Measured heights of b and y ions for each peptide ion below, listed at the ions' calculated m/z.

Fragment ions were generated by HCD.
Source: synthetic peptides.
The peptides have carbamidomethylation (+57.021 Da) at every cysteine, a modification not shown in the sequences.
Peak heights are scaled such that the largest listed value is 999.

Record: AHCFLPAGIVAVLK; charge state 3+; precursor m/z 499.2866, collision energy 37
147.113: 250 <y1>; 209.103: 669 <b2>; 260.197: 430 <y2>; 265.189: 20 <y5(2+)>; 315.147: 20 <b5(2+)>; 359.265: 210 <y3>; 363.673: 60 <b6(2+)>; 369.134: 999 <b3>; 427.703: 10 <b8(2+)>; 430.302: 410 <y4>;
434.287: 150 <y9(2+)>; 516.202: 899 <b4>; 529.371: 490 <y5>; 629.286: 779 <b5>; 642.455: 70 <y6>; 699.476: 500 <y7>; 770.513: 320 <y8>; 797.376: 10 <b7>; 854.398: 130 <b8>; 867.566: 190 <y9>;
967.482: 30 <b9>

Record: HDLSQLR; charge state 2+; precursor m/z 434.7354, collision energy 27
175.119: 140 <y1>; 253.093: 679 <b2>; 288.203: 30 <y2>; 366.177: 70 <b3>; 416.262: 30 <y3>; 453.209: 20 <b4>; 503.294: 250 <y4>; 581.268: 50 <b5>; 616.378: 739 <y5>; 694.352: 30 <b6>;
731.405: 999 <y6>

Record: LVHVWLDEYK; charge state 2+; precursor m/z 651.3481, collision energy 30
147.113: 210 <y1>; 213.160: 50 <b2>; 310.176: 280 <y2>; 350.219: 529 <b3>; 439.219: 150 <y3>; 449.287: 160 <b4>; 545.272: 999 <y8(2+)>; 554.246: 100 <y4>; 594.806: 110 <y9(2+)>; 635.366: 60 <b5>;
667.330: 110 <y5>; 748.450: 30 <b6>; 853.409: 599 <y6>; 863.477: 60 <b7>; 952.477: 420 <y7>; 992.520: 90 <b8>; 1089.536: 190 <y8>; 1155.583: 30 <b9>

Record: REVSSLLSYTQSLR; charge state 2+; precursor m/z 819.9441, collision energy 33
175.119: 999 <y1>; 286.151: 154 <b2>; 288.203: 108 <y2>; 375.235: 77 <y3>; 385.219: 92 <b3>; 436.745: 31 <b8(2+)>; 472.251: 77 <b4>; 503.294: 77 <y4>; 559.283: 92 <b5>; 568.801: 31 <b10(2+)>;
604.341: 77 <y5>; 672.367: 200 <b6>; 676.346: 31 <b12(2+)>; 767.405: 108 <y6>; 785.452: 384 <b7>; 854.437: 369 <y7>; 872.484: 277 <b8>; 967.521: 246 <y8>; 1035.547: 215 <b9>; 1080.605: 138 <y9>;
1136.595: 154 <b10>; 1167.637: 169 <y10>; 1254.669: 200 <y11>; 1264.653: 123 <b11>; 1351.685: 92 <b12>; 1353.737: 215 <y12>; 1464.769: 138 <b13>; 1482.780: 169 <y13>

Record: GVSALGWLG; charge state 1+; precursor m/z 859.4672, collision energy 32
157.097: 161 <b2>; 189.123: 242 <y2>; 244.129: 210 <b3>; 315.166: 999 <b4>; 485.272: 596 <b6>; 671.351: 838 <b7>; 784.435: 500 <b8>

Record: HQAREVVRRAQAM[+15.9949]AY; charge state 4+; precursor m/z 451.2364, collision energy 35
182.081: 999 <y1>; 247.135: 20 <b4(2+)>; 253.118: 140 <y2>; 266.125: 80 <b2>; 378.220: 40 <b9(3+)>; 401.899: 60 <b10(3+)>; 410.725: 180 <b7(2+)>; 444.585: 140 <b11(3+)>; 468.264: 400 <b12(3+)>; 512.940: 60 <y13(3+)>;
517.276: 619 <b13(3+)>; 540.955: 120 <b14(3+)>; 541.282: 120 <y9(2+)>; 555.627: 140 <y14(3+)>; 602.344: 20 <b10(2+)>; 622.306: 20 <b5>; 666.374: 40 <b11(2+)>; 701.892: 40 <b12(2+)>

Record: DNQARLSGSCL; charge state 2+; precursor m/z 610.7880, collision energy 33
132.102: 320 <y1>; 230.077: 360 <b2>; 292.133: 999 <y2>; 293.141: 90 <b5(2+)>; 358.136: 190 <b3>; 379.165: 70 <y3>; 393.199: 30 <b7(2+)>; 421.709: 50 <b8(2+)>; 429.173: 60 <b4>; 436.186: 40 <y4>;
465.225: 80 <b9(2+)>; 523.218: 60 <y5>; 545.241: 10 <b10(2+)>; 585.274: 350 <b5>; 636.302: 30 <y6>; 698.358: 180 <b6>; 785.390: 350 <b7>; 792.403: 220 <y7>; 842.411: 300 <b8>; 863.440: 430 <y8>;
929.444: 599 <b9>; 991.499: 190 <y9>; 1089.474: 180 <b10>

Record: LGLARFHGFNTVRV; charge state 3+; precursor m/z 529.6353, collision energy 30
118.086: 20 <y1>; 171.113: 100 <b2>; 284.197: 40 <b3>; 373.256: 20 <y3>; 398.235: 130 <b7(2+)>; 426.746: 140 <b8(2+)>; 465.251: 20 <y8(2+)>; 474.303: 50 <y4>; 500.280: 60 <b9(2+)>; 511.335: 60 <b5>;
557.301: 40 <b10(2+)>; 588.346: 180 <y5>; 607.825: 10 <b11(2+)>; 616.836: 50 <y10(2+)>; 652.355: 240 <y11(2+)>; 658.404: 30 <b6>; 708.897: 280 <y12(2+)>; 735.415: 70 <y6>; 737.407: 999 <y13(2+)>; 792.436: 200 <y7>;
795.462: 60 <b7>; 852.484: 20 <b8>